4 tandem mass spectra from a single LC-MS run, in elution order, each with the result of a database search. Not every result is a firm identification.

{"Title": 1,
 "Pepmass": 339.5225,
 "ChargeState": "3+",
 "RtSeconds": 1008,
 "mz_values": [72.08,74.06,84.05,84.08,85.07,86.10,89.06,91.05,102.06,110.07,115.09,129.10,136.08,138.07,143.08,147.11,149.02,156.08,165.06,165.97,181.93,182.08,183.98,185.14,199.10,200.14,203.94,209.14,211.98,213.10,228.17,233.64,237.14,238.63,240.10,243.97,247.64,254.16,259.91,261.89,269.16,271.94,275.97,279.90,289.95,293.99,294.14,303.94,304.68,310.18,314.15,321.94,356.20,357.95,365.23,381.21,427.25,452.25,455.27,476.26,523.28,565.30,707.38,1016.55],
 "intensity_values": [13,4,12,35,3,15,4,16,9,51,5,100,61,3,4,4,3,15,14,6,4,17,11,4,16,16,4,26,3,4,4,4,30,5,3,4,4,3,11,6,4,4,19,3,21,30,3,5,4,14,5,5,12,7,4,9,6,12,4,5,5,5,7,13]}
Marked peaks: 72.08 (V immonium), 84.05 (E-H2O immonium), 84.08 (K-NH3 immonium), 102.06 (E immonium), 110.07 (H immonium), 136.08 (Y immonium), 182.08 (y1), 209.14 (a2), 237.14 (b2), 238.63 (b4-H2O^2), 247.64 (b4^2), 310.18 (y2), 365.23 (b3), 381.21 (y3), 452.25 (y4), 476.26 (b4-H2O), 523.28 (y5), 565.30 (b5), 707.38 (b7), 1016.55 (parent)
Candidate peptides:
1. HVKEAAAKY [high]
Mods: none
Calculated monoisotopic mass: 1015.5451 Da
Organism: Homo sapiens

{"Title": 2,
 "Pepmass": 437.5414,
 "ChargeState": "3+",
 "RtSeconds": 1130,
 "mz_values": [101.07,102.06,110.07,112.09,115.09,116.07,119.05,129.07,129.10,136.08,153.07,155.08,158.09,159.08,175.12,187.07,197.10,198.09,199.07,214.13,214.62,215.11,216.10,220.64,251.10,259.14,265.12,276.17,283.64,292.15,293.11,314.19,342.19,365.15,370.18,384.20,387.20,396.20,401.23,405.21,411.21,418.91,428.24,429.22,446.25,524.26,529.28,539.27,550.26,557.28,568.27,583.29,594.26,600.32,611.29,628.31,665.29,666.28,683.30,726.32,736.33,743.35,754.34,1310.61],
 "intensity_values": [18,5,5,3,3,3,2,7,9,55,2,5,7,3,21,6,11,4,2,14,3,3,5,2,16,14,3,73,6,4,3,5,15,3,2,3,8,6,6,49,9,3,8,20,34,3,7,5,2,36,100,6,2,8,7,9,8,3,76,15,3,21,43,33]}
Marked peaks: 101.07 (Q immonium), 102.06 (E immonium), 112.09 (R-NH3 immonium), 136.08 (Y immonium), 158.09 (y1-NH3), 159.08 (int. AD-CO), 175.12 (y1), 187.07 (int. AD), 197.10 (b2-NH3), 198.09 (int. QS-H2O), 214.13 (b2), 215.11 (b4^2), 216.10 (int. QS), 259.14 (y2-NH3), 265.12 (int. YE-CO), 276.17 (y2), 293.11 (int. YE), 314.19 (a3), 342.19 (b3), 387.20 (y3-H2O), 401.23 (a4), 405.21 (y3), 411.21 (b4-H2O), 429.22 (b4), 529.28 (a5), 539.27 (b5-H2O), 550.26 (y4-H2O), 557.28 (b5), 568.27 (y4), 600.32 (a6), 611.29 (b6-NH3), 628.31 (b6), 665.29 (y5-H2O), 683.30 (y5), 726.32 (b7-NH3), 736.33 (y6-H2O), 743.35 (b7), 754.34 (y6), 1310.61 (parent)
Candidate peptides:
1. GRQSQADYETR [high]
Mods: none
Calculated monoisotopic mass: 1309.6011 Da
Organism: Homo sapiens

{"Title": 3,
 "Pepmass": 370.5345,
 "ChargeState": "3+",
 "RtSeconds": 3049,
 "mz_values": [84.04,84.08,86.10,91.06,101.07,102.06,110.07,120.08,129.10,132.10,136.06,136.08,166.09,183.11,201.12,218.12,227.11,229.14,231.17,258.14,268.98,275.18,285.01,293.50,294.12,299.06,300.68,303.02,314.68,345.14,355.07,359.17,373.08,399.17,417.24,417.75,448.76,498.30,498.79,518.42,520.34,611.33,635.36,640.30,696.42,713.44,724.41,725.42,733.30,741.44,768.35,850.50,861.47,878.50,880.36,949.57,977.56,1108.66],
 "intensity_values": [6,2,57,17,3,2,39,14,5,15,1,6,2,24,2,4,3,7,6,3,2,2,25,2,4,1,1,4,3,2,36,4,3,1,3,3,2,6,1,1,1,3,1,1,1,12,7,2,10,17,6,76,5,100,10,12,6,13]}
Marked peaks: nothing assigned
Candidate peptides: none found

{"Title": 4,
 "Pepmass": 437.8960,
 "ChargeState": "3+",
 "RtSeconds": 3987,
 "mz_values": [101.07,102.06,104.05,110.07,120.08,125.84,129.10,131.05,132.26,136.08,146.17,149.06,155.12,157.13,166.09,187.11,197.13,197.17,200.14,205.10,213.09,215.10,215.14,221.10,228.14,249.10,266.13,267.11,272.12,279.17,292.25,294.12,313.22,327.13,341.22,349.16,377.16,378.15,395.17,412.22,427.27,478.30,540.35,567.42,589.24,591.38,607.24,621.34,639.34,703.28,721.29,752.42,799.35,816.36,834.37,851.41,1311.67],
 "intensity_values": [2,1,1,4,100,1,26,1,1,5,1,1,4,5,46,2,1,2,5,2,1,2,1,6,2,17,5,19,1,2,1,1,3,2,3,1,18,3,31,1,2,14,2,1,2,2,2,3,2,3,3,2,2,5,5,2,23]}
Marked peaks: 101.07 (Q immonium), 102.06 (a1), 110.07 (H immonium), 120.08 (F immonium), 166.09 (y1), 200.14 (int. KA), 213.09 (int. PD), 228.14 (int. NI), 249.10 (b2-H2O), 266.13 (int. HQ), 267.11 (b2), 279.17 (y2), 313.22 (int. IKA), 327.13 (int. PDN), 377.16 (b3-H2O), 395.17 (b3), 427.27 (int. NIKA), 478.30 (y4), 591.38 (y5), 607.24 (b5), 639.34 (int. PDNIKA), 703.28 (b6-H2O), 721.29 (b6), 816.36 (b7-H2O), 834.37 (b7), 1311.67 (parent)
Candidate peptides:
1. EHQPDNIKALF [high]
Mods: none
Calculated monoisotopic mass: 1310.6619 Da
Organism: Homo sapiens

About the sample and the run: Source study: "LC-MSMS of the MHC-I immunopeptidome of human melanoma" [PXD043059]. The biological source of the sample is Homo sapiens. Experimental condition: extract: MHC class I immunoprecipitated peptides. The experiment did not involve protease digestion of the sample. These spectra were measured on orbitrap.